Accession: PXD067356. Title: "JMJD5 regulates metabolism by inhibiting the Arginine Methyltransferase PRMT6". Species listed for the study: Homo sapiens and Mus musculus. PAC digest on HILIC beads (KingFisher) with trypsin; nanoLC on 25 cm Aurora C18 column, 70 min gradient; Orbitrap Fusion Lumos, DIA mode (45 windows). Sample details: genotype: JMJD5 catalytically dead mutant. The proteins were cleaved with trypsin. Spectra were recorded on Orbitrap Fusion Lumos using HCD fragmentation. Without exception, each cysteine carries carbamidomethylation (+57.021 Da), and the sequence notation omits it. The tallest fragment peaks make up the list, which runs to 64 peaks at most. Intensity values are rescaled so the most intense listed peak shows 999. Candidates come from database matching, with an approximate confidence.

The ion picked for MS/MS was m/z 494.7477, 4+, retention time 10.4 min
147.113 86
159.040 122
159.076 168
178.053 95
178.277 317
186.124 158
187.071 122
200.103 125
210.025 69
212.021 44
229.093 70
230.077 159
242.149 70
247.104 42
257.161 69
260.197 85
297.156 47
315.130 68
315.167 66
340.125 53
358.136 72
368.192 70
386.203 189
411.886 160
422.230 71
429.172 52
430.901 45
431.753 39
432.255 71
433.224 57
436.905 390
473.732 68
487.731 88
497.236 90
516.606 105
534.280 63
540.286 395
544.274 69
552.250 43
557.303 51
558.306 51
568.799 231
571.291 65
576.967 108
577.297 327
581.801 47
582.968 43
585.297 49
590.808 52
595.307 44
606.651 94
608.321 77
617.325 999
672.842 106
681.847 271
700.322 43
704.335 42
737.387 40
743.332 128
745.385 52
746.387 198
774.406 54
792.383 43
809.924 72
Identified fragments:
- y1, 147.113
- y2, 260.197
- y10^2, 540.286
- y11^2, 568.799
- y12^2, 617.325
- y12^3, 411.886
- y13^2, 681.847
- y15^2, 774.406
- y15^3, 516.606
- y16^2, 809.924
- y17^3, 582.968
- y18^3, 606.651
- b1, 159.040
- b2, 230.077
- b3, 358.136
- b4, 429.172
- b7, 743.332
- y12-H2O^2, 608.321
- y13-H2O^2, 672.842
- y14-NH3^2, 737.387
- b3-H2O, 340.125
- int. GK, 186.124
- int. AQ, 200.103
- int. AGK, 257.161
- int. GKE-H2O, 297.156
- int. GKE, 315.167
- int. AGKE, 386.203
Leading candidate: [Carbamyl]-DAQAGKEPGGSRAHSSHLK, 0.80 or something unlisted, 0.20
Measured neutral mass: 1974.962 Da